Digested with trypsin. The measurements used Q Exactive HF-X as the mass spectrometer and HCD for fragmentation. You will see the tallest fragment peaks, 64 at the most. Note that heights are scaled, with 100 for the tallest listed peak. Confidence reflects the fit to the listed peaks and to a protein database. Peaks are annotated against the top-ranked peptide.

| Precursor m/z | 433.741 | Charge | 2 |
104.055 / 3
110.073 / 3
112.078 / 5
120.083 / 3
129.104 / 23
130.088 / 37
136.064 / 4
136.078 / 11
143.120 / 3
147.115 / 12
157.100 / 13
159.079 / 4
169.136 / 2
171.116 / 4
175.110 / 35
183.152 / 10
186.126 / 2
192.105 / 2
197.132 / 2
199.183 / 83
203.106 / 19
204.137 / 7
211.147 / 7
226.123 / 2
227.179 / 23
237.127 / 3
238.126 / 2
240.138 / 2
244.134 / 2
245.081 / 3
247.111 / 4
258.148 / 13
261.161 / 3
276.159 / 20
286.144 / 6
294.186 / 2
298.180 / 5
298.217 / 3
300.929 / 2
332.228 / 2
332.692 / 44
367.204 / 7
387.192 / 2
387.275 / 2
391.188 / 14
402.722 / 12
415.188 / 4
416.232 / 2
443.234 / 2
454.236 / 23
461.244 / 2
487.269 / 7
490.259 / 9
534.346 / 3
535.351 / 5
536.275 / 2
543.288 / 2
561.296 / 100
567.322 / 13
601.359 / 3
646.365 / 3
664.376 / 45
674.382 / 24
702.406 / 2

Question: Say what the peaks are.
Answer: 147.115 is y1, 204.137 is y2, 367.204 is y3, 454.236 is y4, 567.322 is y5, 664.376 is y6, 332.692 is y6++, 203.106 is b2, 129.104 is y1-H2O, 130.088 is y1-NH3, 186.126 is y2-H2O, 646.365 is y6-H2O, 175.110 is a2, 298.180 is internal PLS, 461.244 is internal PLSY, 136.078 is imm(Y)

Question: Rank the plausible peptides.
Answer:
1. TTPLSYGK | near certain, 99%

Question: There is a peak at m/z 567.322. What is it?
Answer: Peak m/z 567.322 -> y5: the last 5 residues (LSYGK), charge 1+.

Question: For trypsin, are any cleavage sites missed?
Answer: It has none.

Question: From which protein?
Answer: Uncharacterized protein (BTBSAS_70009, A0A1D2K0U4, Brochothrix thermosphacta), residues 5 to 12.